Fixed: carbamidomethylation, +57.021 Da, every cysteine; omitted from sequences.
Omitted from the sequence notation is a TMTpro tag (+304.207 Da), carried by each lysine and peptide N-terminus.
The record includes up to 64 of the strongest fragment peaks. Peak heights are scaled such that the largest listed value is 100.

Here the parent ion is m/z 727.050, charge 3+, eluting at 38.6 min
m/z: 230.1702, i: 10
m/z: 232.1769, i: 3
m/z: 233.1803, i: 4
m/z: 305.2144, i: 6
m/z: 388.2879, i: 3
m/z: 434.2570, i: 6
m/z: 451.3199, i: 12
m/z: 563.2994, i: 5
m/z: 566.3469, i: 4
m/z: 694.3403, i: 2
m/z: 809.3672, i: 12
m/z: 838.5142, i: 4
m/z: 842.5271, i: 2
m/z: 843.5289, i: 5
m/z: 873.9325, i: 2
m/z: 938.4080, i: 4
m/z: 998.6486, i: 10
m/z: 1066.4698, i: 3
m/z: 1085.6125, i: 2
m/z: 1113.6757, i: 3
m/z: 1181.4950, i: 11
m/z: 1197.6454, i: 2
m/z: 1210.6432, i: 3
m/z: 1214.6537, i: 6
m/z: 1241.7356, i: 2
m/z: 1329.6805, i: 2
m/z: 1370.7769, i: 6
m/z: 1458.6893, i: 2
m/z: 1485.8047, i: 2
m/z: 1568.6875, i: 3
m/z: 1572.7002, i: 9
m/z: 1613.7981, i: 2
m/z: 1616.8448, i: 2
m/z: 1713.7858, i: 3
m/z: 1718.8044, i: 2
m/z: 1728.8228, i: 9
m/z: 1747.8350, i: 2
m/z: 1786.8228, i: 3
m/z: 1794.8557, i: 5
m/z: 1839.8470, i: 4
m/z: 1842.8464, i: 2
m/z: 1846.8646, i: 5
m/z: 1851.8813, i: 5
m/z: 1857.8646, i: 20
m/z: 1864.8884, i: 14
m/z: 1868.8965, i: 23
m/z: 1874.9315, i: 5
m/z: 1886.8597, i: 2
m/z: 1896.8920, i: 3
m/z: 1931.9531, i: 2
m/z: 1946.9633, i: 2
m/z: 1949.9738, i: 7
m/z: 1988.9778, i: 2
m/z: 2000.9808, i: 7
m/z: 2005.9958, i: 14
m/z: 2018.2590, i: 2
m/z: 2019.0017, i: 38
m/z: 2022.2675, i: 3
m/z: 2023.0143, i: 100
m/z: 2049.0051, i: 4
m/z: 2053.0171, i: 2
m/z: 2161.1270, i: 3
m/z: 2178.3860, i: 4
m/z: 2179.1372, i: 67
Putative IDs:
#1 EEMDEQDKDK	0.99
Modifications: only the fixed ones; Chemical formula: C73[13C]21H154N16[15N]6O33S; Calculated monoisotopic mass: 2178.1296 Da; Backbone bonds with an ion: 9 of 9; Neutral mass: 2178.128 Da
Fragment annotation: 305.2144 (cleaved tag), 434.2570 (b1), 451.3199 (y1), 563.2994 (b2), 566.3469 (y2), 694.3403 (b3), 809.3672 (b4), 938.4080 (b5), 998.6486 (y3), 1066.4698 (b6), 1113.6757 (y4), 1181.4950 (b7), 1241.7356 (y5), 1370.7769 (y6), 1485.8047 (y7), 1613.7981 (b8), 1616.8448 (y8), 1728.8228 (b9), 2179.1372 (parent)

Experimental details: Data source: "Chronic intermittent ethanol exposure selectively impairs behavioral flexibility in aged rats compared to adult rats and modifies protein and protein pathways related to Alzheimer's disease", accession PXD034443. The sample was obtained from Rattus norvegicus. Experimental condition: material: hippocampus; time: young adult (8 weeks old at start); tmt mix: ethanol gavage and water gavage rats; fraction: 12. The proteins had been digested by trypsin. Acquisition instrument: Q Exactive HF.